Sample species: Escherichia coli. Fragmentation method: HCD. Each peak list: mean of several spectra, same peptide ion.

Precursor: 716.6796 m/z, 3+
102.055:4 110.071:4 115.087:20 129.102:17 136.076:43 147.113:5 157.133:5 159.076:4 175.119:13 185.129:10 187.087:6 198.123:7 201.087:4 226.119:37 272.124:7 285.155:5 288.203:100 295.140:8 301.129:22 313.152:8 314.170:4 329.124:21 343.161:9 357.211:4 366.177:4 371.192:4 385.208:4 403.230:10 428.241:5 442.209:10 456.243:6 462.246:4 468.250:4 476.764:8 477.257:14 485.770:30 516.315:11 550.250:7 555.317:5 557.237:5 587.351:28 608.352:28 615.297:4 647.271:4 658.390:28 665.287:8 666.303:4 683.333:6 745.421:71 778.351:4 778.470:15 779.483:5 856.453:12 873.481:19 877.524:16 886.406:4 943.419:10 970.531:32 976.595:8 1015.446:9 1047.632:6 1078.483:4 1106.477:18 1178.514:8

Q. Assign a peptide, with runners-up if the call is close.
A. NWIDK[Succinyl]EEYPQSAAIDLR - 0.99

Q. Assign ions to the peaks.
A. 175.119 = y1 +R, 288.203 = y2 +L, 403.230 = y3 +D, 516.315 = y4 +I, 587.351 = y5 +A, 658.390 = y6 +A, 745.421 = y7 +S, 873.481 = y8 +Q, 970.531 = y9 +P, 485.770 = y9 2+, 301.129 = b2 +NW, 1015.446 = b7, 856.453 = y8-NH3, 428.241 = y8-H2O 2+, 476.764 = y9-H2O 2+, 477.257 = y9-NH3 2+, 157.133 = AI-CO internal, 159.076 = SA internal, 185.129 = AI internal, 198.123 = PQ-CO internal, 226.119 = PQ internal, 295.140 = PQS-H2O internal, 313.152 = PQS internal, 371.192 = AAID internal, 102.055 = immonium E, 136.076 = immonium Y